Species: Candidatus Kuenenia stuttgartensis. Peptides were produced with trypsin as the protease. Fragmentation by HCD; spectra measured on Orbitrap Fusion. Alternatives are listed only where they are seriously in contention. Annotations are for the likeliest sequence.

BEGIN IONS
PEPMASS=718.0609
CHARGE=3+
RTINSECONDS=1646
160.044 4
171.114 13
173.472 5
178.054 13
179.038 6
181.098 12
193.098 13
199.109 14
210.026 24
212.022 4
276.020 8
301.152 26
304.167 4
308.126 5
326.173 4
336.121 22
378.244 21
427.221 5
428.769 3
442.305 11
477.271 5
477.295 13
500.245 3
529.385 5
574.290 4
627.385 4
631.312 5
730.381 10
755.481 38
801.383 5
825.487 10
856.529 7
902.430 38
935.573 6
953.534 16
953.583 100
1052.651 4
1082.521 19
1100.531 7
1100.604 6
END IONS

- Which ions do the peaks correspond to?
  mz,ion
171.114,a2
181.098,b2-H2O
199.109,b2
304.167,int FGV
326.173,int PID
378.244,y6++
427.221,b4
428.769,y7++
477.295,y8++
529.385,y4
574.290,b5
631.312,b6
730.381,b7
755.481,y6
856.529,y7
902.430,b9
935.573,y8-H2O
953.583,y8
1052.651,y9
1082.521,b11-H2O
1100.531,b11

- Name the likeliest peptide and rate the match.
  TPIDFGVGDPTVPTPEIIRK
Est. probability: 0.98
Alternative assignments: none close